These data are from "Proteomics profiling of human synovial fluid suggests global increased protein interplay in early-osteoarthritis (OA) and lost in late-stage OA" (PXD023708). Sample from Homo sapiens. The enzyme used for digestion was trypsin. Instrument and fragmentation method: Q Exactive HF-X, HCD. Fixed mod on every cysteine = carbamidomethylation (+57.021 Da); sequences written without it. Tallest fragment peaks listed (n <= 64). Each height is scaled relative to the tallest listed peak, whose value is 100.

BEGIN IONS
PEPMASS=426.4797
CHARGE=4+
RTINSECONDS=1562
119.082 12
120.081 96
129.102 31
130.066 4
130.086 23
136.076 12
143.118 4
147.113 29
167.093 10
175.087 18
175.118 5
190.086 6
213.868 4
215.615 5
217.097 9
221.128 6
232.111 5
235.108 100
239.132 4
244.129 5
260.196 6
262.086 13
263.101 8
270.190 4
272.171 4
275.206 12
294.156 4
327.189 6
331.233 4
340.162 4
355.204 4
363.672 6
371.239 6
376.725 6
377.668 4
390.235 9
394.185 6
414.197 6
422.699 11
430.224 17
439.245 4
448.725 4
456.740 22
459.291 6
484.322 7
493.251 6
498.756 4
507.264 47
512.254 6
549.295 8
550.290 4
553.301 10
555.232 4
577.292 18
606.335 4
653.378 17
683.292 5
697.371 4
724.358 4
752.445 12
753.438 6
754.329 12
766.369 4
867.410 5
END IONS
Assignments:
* 120.08 = imm F
* 129.10 = y1-H2O
* 130.09 = y1-NH3
* 147.11 = y1
* 275.21 = y2
* 493.25 = b4
* 606.34 = b5
* 697.37 = y5
Peptide candidates:
1. LNHQLEGLTFQM(+15.99)KK	very likely
Modifications: oxidation on M12
Formula: C75H123N21O22S
Calculated mass: 1701.8872 Da
Error: +1.4 ppm
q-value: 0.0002
From protein: Apolipoprotein A-IV (APOA4, P06727)
Measured neutral mass: 1701.890 Da
Order not shown by the fragments: L1-Q4, E6-T9, F10-M12